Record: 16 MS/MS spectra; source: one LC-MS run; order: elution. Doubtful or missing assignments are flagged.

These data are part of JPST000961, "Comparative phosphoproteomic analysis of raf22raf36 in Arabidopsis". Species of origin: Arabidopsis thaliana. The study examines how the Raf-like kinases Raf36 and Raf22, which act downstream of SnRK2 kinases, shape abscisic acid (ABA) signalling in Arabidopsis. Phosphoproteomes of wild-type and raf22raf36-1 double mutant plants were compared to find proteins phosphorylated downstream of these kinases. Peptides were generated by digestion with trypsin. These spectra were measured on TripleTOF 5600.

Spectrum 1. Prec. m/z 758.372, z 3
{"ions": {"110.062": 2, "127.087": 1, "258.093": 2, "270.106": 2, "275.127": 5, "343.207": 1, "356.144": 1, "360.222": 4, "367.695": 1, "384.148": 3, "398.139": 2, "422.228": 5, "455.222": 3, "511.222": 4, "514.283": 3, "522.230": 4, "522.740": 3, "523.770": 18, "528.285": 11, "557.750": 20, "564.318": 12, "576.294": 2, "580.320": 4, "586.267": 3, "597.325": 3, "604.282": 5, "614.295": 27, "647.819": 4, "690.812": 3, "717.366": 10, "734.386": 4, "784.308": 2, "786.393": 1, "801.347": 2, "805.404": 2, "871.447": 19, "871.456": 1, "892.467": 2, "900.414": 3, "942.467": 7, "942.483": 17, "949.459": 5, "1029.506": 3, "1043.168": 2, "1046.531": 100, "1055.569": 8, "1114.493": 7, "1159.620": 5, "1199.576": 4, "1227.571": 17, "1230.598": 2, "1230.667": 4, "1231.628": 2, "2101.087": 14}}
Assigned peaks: -
Suggested sequence: no confident match
Neutral mass: 2272.094 Da

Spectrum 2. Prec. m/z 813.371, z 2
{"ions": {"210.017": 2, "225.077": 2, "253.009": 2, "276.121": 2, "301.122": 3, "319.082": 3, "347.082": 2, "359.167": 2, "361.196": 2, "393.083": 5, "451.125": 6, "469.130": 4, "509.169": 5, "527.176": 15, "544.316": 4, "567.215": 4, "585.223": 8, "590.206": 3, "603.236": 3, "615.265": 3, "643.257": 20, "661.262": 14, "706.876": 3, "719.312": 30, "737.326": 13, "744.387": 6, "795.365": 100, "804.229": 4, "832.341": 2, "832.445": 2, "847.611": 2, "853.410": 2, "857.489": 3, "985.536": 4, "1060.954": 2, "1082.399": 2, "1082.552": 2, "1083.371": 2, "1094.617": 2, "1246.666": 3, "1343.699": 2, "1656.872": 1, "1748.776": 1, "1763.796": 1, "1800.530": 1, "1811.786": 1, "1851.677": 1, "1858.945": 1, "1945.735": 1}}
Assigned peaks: 544.316 is y4, 744.387 is y6 +AE, 857.489 is y7 +L, 985.536 is y8 +Q, 1246.666 is y10 +FN, 1082.399 is b9, 1082.552 is y9-NH3, 706.876 is y12-H3PO4(2+)
Suggested sequence: DPS(+79.97)FNQLAEQLQR
Certainty: 0.90
Not ruled out: -
Formula: C66H105N20O26P
Neutral mass: 1624.727 Da

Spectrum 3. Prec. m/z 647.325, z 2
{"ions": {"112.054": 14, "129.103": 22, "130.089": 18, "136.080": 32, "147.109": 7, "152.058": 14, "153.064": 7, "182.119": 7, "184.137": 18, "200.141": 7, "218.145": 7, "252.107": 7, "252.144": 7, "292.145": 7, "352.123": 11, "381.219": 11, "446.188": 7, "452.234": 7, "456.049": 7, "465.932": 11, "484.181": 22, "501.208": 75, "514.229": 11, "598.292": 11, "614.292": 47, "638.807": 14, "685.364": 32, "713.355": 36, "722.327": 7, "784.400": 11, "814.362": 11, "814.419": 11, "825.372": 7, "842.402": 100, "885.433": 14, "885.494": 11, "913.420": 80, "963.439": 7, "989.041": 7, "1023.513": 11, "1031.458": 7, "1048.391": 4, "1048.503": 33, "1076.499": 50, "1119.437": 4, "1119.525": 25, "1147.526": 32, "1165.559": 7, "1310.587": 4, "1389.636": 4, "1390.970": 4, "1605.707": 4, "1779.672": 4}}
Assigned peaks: 381.219 is y3 +YAK, 1023.513 is y9, 501.208 is b4, 614.292 is b5 +L, 713.355 is b6 +V, 842.402 is b7 +E, 913.420 is b8 +A, 1076.499 is b9 +Y, 1147.526 is b10 +A, 129.103 is y1-H2O, 130.089 is y1-NH3, 200.141 is y2-H2O, 484.181 is b4-NH3, 825.372 is b7-NH3, 685.364 is a6, 1048.503 is a9, 638.807 is parent-NH3(2+)
Suggested sequence: NRDDLVEAYAK
Certainty: 0.99
Not ruled out: -
Formula: C55H88N16O20
Neutral mass: 1292.635 Da

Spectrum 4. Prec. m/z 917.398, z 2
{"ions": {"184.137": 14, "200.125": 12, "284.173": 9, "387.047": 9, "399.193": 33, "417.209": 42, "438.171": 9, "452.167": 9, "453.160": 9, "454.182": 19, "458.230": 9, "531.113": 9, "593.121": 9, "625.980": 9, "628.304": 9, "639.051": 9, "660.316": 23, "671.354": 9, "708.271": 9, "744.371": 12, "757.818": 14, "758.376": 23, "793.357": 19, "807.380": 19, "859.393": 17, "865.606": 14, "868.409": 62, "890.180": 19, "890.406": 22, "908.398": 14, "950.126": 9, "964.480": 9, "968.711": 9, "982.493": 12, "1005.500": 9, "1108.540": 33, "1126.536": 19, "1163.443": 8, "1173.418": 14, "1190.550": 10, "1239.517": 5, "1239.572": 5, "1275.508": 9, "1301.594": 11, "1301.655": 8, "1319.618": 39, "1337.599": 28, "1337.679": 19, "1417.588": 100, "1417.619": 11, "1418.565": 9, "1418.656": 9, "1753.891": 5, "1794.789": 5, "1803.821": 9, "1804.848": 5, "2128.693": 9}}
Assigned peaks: 628.304 is y6, 1163.443 is y11, 671.354 is b6, 982.493 is b9 +HSS, 1417.588 is b13, 757.818 is b14(2+) +P, 399.193 is y4-H2O, 964.480 is b9-H2O, 1108.540 is b11-H3PO4, 1319.618 is b13-H3PO4, 660.316 is b13-H3PO4(2+), 758.376 is b15-H3PO4(2+), 868.409 is parent-H3PO4(2+), 908.398 is parent-H2O(2+)
Suggested sequence: LIEEVSHSSGS(+79.97)PNPVSD
Certainty: 0.85
Not ruled out: -
Formula: C73H117N20O33P
Neutral mass: 1832.781 Da

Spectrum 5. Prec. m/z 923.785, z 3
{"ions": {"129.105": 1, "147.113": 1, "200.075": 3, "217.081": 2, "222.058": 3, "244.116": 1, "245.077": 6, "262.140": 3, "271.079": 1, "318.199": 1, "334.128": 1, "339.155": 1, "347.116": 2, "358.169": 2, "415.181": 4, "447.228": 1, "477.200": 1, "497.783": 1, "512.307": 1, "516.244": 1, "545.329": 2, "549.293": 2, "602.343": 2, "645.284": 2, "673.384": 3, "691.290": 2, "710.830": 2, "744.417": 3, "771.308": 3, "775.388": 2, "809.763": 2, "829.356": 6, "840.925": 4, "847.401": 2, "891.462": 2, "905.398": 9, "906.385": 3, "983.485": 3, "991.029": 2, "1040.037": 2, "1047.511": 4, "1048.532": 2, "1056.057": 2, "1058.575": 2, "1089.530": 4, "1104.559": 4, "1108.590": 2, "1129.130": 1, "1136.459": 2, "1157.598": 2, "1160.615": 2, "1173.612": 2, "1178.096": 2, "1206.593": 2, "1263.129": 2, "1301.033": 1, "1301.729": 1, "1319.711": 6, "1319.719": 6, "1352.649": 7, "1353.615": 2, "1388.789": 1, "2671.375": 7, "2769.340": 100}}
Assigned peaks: 147.113 is y1 +K, 262.140 is y2 +D, 545.329 is y5 +LGI, 602.343 is y6 +G, 673.384 is y7 +A, 744.417 is y8 +A, 497.783 is y10(2+) +HL, 1319.711 is y13 +PPM, 840.925 is y16(2+) +PPS(+79.97), 983.485 is y18(2+) +ER, 1040.037 is y19(2+) +I, 1104.559 is y20(2+) +E, 1178.096 is y21(2+) +F, 1206.593 is y22(2+) +G, 1263.129 is y23(2+) +L, 245.077 is b2 +DE, 415.181 is b4 +LG, 691.290 is b6 +FE, 1089.530 is b9 +IER, 1108.590 is y11-NH3, 1301.729 is y13-H2O, 991.029 is y19-H3PO4(2+), 1157.598 is y22-H3PO4(2+), 1352.649 is b12-H3PO4, 217.081 is a2, 2769.340 is parent
Suggested sequence: DELGFEIERPPS(+79.97)PPMHLAAGLGIDK
Certainty: 0.99
Not ruled out: -
Formula: C120H190N31O40PS
Neutral mass: 2768.333 Da

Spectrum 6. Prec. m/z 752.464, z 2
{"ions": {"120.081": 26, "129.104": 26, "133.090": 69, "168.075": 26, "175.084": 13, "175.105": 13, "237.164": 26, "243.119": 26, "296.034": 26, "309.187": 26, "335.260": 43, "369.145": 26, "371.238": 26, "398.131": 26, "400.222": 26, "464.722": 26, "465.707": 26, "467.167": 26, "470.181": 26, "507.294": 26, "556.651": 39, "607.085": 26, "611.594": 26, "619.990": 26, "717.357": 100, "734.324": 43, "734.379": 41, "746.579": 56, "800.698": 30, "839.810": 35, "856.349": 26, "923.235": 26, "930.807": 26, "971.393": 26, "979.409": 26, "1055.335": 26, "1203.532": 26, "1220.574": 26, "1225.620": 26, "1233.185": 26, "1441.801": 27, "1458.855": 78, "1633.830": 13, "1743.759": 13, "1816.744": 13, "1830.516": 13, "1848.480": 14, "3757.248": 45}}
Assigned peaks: -
Suggested sequence: no peptide assigned
Neutral mass: 1502.913 Da

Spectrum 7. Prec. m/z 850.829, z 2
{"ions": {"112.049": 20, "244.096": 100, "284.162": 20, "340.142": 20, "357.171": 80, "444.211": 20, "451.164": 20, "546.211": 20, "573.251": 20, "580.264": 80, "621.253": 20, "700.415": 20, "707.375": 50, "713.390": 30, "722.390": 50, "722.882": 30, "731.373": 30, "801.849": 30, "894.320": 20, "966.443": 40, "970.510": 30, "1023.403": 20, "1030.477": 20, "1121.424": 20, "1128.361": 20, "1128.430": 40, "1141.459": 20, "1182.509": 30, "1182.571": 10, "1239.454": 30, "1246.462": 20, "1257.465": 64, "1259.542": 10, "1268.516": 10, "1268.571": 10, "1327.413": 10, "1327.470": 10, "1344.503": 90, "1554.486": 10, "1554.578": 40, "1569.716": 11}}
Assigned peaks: 1257.465 is y10, 1344.503 is y11 +S, 244.096 is b2 +DQ, 357.171 is b3 +L, 444.211 is b4 +S, 573.251 is b5 +E, 1128.430 is b10, 1554.578 is b13 +S(+79.97)QM, 1239.454 is y10-H2O, 1327.470 is y11-NH3, 1023.403 is b9-H2O, 801.849 is parent-H3PO4(2+)
Suggested sequence: DQLSESM(+15.99)SFSS(+79.97)QMK
Certainty: 0.35
Not ruled out: DQLSESM(+15.99)SFS(+79.97)SQMK - 0.25; DQLSESM(+15.99)S(+79.97)FSSQMK - 0.10; DQLSESMSFSS(+79.97)QM(+15.99)K - 0.10
The doubt is over which residue is modified.
Neutral mass: 1699.643 Da

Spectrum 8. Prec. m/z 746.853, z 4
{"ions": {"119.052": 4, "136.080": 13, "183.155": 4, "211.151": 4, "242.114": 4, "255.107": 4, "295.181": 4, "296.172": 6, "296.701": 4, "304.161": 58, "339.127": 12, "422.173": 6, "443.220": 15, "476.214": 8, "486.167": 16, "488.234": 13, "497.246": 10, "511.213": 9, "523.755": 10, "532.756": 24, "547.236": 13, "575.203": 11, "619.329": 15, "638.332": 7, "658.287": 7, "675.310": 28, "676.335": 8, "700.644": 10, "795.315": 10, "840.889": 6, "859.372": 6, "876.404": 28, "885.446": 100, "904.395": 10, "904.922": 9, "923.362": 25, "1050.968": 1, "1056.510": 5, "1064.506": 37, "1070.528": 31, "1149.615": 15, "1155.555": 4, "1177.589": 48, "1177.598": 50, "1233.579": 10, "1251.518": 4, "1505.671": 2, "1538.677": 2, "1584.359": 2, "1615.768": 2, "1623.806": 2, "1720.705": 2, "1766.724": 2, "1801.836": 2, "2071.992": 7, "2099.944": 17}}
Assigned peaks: 304.161 is y2 +ER, 476.214 is y4 +GD, 675.310 is y6 +QA, 885.446 is y8 +PL, 443.220 is y8(2+), 1070.528 is y10 +GQ, 1233.579 is y11 +Y, 1538.677 is y14 +SM(+15.99)A, 904.395 is y17(2+) +PGD, 619.329 is b5, 497.246 is b9(2+), 1064.506 is b10 +A, 532.756 is b10(2+), 1177.598 is b11 +I, 840.889 is b16(2+), 876.404 is b17(2+) +A, 2099.944 is b20 +YGQ, 700.644 is b20(3+), 1155.555 is b22(2+) +PL, 658.287 is y6-NH3, 255.107 is b2-NH3, 488.234 is b4-H2O, 523.755 is b10-H2O(2+)
Suggested sequence: DRHPITEGSAIPGDSM(+15.99)AYGQPLQAGDER
Certainty: 0.90
Not ruled out: -
Formula: C124H194N38O46S
Neutral mass: 2983.383 Da

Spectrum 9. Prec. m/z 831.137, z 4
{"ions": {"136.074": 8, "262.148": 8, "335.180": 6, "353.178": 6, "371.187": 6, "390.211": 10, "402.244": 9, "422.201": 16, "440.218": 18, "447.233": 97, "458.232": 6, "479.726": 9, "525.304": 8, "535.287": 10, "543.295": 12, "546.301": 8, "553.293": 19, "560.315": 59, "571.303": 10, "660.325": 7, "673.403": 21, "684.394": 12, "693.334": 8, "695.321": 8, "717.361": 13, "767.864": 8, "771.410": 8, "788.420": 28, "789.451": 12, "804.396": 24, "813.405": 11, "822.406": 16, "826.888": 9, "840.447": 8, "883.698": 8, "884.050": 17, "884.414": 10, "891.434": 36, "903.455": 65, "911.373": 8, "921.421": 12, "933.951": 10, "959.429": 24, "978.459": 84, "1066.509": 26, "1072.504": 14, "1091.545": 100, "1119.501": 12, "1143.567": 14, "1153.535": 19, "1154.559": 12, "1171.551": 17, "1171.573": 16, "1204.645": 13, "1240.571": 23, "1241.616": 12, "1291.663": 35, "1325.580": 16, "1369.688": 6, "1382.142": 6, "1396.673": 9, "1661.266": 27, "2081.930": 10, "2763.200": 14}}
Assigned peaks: 262.148 is y2 +SR, 390.211 is y3 +Q, 447.233 is y4 +G, 560.315 is y5 +L, 673.403 is y6 +L, 788.420 is y7 +D, 903.455 is y8 +D, 1066.509 is y9 +Y, 1153.535 is y10 +S, 1240.571 is y11 +S, 693.334 is b5, 479.726 is b7(2+) +QH, 1072.504 is b8 +N, 1171.573 is b9 +V, 1396.673 is b11 +PQ, 2081.930 is b18, 883.698 is b23(3+), 921.421 is b24(3+) +L, 543.295 is y5-NH3, 771.410 is y7-NH3, 1154.559 is b9-NH3, 1119.501 is b20-H2O(2+), 1143.567 is a9, 826.888 is parent-NH3(4+), 1661.266 is parent(2+), 136.074 is imm. Y
Suggested sequence: RPEYFQHNVPQHSSSASESSYDDLLGQSR
Certainty: 0.99
Not ruled out: -
Formula: C141H209N43O51
Neutral mass: 3320.519 Da

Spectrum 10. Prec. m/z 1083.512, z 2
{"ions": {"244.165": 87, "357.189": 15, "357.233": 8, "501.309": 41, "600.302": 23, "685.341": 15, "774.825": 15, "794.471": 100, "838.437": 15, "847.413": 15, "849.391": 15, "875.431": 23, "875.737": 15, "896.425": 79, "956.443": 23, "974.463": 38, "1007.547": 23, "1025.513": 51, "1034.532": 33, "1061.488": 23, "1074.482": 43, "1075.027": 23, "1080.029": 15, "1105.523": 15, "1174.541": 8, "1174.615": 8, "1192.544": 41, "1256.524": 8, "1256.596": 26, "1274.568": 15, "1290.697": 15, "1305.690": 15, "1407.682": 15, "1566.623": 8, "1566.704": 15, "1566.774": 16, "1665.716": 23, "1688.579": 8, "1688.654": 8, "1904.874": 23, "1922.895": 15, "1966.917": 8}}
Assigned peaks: 244.165 is y2 +PK, 501.309 is y5 +GSL, 794.471 is y8 +PPV, 1105.523 is y11 +GSS(+79.97), 1192.544 is y12 +S, 1566.704 is y15 +C(+57.02)TL, 896.425 is y17(2+) +PQ, 600.302 is b6, 974.463 is b9 +C(+57.02)TL, 1061.488 is b10 +S, 1566.623 is b15, 1665.716 is b16 +V, 1007.547 is y11-H3PO4, 1174.541 is y12-H2O, 956.443 is b9-H2O, 1274.568 is b13-H3PO4, 1904.874 is b19-H2O, 1034.532 is parent-H3PO4(2+)
Suggested sequence: LSSSPQC(+57.02)TLSGSS(+79.97)PPVGSLPK
Certainty: 0.75
Not ruled out: LSSSPQC(+57.02)TLSGS(+79.97)SPPVGSLPK - 0.15
The doubt is over which residue is modified.
Neutral mass: 2165.009 Da

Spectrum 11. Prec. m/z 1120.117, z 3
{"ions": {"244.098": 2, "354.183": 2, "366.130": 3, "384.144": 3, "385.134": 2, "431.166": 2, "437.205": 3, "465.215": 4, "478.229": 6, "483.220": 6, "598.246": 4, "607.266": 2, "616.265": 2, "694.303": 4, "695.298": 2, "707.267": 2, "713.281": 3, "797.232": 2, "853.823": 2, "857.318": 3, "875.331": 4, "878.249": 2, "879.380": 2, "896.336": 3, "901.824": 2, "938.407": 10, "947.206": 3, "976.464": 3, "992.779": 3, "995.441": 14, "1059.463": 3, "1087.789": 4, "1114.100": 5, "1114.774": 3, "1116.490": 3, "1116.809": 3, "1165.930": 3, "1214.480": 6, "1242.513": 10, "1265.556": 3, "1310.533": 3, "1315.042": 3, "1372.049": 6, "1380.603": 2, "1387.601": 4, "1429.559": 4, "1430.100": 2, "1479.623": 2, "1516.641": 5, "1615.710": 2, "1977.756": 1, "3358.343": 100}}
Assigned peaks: 478.229 is y4, 607.266 is y5 +E, 694.303 is y6 +S, 938.407 is y8 +PF, 995.441 is y9 +G, 1387.601 is y12 +DNY, 1516.641 is y13 +E, 1615.710 is y14 +V, 1242.513 is y22(2+), 1372.049 is y25(2+) +DGS, 1429.559 is y26(2+) +D, 616.265 is b6, 875.331 is b9 +DGS, 1116.490 is y20-H3PO4(2+), 1265.556 is y24-H3PO4(2+), 1430.100 is y27-H3PO4(2+), 384.144 is b4-H2O, 385.134 is b4-NH3, 483.220 is b5-H2O, 598.246 is b6-H2O, 713.281 is b7-H2O, 857.318 is b9-H2O, 1310.533 is b14-H3PO4, 1114.100 is parent-H2O(3+), 3358.343 is parent, 465.215 is internal YGPF
Suggested sequence: ENGTVDDGSGPPDS(+79.97)PTHVEDNYGPFSETSDR
Certainty: 0.85
Not ruled out: ENGTVDDGSGPPDSPT(+79.97)HVEDNYGPFSETSDR - 0.10
The doubt is over which residue is modified.
Formula: C135H197N38O61P
Neutral mass: 3357.329 Da

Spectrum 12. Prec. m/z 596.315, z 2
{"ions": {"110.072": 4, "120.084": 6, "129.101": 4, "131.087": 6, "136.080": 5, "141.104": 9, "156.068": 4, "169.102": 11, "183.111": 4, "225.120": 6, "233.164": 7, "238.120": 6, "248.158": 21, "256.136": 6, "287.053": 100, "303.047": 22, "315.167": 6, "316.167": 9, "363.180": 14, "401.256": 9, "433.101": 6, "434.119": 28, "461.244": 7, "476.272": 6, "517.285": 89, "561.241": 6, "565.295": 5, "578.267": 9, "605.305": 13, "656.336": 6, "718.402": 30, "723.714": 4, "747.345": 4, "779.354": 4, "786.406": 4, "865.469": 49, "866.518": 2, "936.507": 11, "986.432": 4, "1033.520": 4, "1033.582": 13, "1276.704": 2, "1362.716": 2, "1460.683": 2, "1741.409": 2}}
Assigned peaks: 248.158 is y2 +TK, 476.272 is y4 +LD, 605.305 is y5 +E, 718.402 is y6 +I, 865.469 is y7 +F, 936.507 is y8 +A, 517.285 is y9(2+) +P, 129.101 is y1-H2O, 238.120 is b3-H2O, 316.167 is internal PAF, 461.244 is internal AFIE, 120.084 is imm. F
Suggested sequence: SAPAFIELDTK
Certainty: 0.99
Not ruled out: -
Formula: C54H86N12O18
Organism: Arabidopsis thaliana
Neutral mass: 1190.615 Da

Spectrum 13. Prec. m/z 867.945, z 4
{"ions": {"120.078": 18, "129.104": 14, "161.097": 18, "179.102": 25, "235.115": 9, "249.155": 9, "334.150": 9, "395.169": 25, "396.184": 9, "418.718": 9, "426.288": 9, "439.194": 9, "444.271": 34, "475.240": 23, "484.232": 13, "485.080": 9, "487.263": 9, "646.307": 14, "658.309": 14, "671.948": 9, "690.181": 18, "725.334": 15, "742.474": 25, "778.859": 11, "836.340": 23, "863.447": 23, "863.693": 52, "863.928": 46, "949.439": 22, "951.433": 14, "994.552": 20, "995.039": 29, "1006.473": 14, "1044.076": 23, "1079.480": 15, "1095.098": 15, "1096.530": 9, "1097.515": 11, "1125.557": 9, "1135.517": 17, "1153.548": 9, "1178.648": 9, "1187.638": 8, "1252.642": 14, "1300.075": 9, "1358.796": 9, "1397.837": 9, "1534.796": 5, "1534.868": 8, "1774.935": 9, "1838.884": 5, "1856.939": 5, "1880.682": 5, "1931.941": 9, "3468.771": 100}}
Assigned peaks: 742.474 is y7, 1534.868 is y14, 1044.076 is y19(2+), 395.169 is b3 +QEH, 836.340 is b7, 949.439 is b8 +I, 1153.548 is b10 +FG, 129.104 is y1-H2O, 1079.480 is b9-NH3, 1135.517 is b10-H2O, 863.447 is parent-H2O(4+), 863.693 is parent-NH3(4+), 3468.771 is parent, 120.078 is imm. F
Suggested sequence: QEHPESQIFGQTVTTNHHGELENLGIKPSLK
Certainty: 0.60
Not ruled out: -
Neutral mass: 3467.751 Da

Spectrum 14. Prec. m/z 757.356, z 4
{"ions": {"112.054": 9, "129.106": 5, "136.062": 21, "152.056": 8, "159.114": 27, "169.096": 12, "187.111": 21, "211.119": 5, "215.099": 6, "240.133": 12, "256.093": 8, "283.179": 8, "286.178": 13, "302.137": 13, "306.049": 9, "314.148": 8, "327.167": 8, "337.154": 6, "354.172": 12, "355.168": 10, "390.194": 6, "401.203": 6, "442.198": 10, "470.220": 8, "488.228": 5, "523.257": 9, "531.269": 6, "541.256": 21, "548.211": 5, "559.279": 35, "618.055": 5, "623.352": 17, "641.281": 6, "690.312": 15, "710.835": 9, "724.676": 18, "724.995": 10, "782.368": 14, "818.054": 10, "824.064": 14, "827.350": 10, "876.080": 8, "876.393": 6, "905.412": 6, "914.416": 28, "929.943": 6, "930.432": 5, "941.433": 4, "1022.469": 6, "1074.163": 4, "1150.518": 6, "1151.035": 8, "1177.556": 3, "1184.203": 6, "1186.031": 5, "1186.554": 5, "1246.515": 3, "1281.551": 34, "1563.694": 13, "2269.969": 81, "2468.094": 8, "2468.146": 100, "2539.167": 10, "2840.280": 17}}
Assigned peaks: 390.194 is y4, 690.312 is y7 +GNE, 827.350 is y8 +H, 1281.551 is y12, 641.281 is y12(2+), 1563.694 is y15 +PGK, 782.368 is y15(2+), 1022.469 is y19(2+), 1150.518 is y22(2+) +ANA, 1186.031 is y23(2+) +A, 2468.146 is y24 +P, 2539.167 is y25 +A, 876.080 is y26(3+) +S, 914.416 is y27(3+) +D, 2840.280 is y28 +V, 710.835 is y28(4+), 187.111 is b2 +SV, 286.178 is b3 +V, 401.203 is b4 +D, 488.228 is b5 +S, 559.279 is b6 +A, 169.096 is b2-H2O, 470.220 is b5-H2O, 541.256 is b6-H2O, 159.114 is a2, 240.133 is internal APA, 283.179 is internal PGK, 302.137 is internal VDS, 314.148 is internal ANQ, 327.167 is internal SAPA
Suggested sequence: SVVDSAPAANANQTHPGKPENNHGNEEGGK
Certainty: 0.90
Not ruled out: -
Formula: C123H192N42O48
Neutral mass: 3025.395 Da

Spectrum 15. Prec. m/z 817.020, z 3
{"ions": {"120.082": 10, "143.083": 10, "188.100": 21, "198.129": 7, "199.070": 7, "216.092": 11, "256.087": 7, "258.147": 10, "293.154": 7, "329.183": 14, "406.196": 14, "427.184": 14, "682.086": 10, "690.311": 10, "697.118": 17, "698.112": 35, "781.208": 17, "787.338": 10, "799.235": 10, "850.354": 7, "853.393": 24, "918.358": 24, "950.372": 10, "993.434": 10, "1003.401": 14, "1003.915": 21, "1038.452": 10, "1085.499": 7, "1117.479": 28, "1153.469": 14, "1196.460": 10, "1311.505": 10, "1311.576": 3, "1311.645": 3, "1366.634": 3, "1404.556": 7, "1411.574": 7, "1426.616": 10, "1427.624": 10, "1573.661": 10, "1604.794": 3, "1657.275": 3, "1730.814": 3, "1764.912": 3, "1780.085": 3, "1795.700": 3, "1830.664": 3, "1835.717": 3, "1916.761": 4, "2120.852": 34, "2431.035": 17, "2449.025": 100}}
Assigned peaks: 853.393 is y7, 1311.576 is y12, 1426.616 is y13 +D, 1573.661 is y14 +F, 787.338 is y14(2+), 1835.717 is y16 +DM(+15.99), 918.358 is y16(2+), 2120.852 is y19 +DGL, 1117.479 is y20(2+) +L, 329.183 is b3 +NTL, 1411.574 is b13, 199.070 is b2-NH3, 427.184 is b4-NH3, 188.100 is a2, 2449.025 is parent, 120.082 is imm. F, 1427.624 is y13 M+1
Suggested sequence: NTLDGLDM(+15.99)FDGTDGQYFHSGSR
Certainty: 0.90
Not ruled out: -
Formula: C103H149N29O39S
Neutral mass: 2448.038 Da

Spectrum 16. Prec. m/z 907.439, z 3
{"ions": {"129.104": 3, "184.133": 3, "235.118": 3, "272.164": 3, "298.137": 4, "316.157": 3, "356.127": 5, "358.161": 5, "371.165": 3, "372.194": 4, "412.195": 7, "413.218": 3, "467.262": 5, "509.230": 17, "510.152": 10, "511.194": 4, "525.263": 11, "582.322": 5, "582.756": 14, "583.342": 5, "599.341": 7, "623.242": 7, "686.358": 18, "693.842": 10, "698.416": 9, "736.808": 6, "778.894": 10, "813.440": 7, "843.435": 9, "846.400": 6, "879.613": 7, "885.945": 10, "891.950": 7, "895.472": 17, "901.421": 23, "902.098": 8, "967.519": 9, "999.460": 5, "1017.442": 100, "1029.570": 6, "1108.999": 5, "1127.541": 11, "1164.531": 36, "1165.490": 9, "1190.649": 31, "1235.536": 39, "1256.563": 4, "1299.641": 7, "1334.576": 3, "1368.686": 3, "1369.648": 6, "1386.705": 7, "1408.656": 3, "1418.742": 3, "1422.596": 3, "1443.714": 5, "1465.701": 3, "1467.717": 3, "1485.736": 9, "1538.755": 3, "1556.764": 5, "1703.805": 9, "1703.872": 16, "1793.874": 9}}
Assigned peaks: 1017.442 is y9, 509.230 is y9(2+), 1164.531 is y10 +F, 582.756 is y10(2+), 1235.536 is y11 +A, 599.341 is b5, 698.416 is b6 +V, 813.440 is b7 +D, 1299.641 is b12, 693.842 is b13(2+) +S, 1485.736 is b14 +V, 1556.764 is b15 +A, 778.894 is b15(2+), 1703.872 is b16 +F, 1108.999 is y21-H2O(2+), 235.118 is b4-NH3(2+), 582.322 is b5-NH3, 1368.686 is b13-H2O, 1369.648 is b13-NH3, 1467.717 is b14-H2O, 1538.755 is b15-H2O, 843.435 is b16-H2O(2+), 891.950 is b17-H2O(2+), 901.421 is parent-H2O(3+), 358.161 is internal IDE
Suggested sequence: KIDEIVDSLNGDSVAFPEEEANSNK
Certainty: 0.90
Not ruled out: -
Formula: C115H182N30O46
Organism: Arabidopsis thaliana
Neutral mass: 2719.295 Da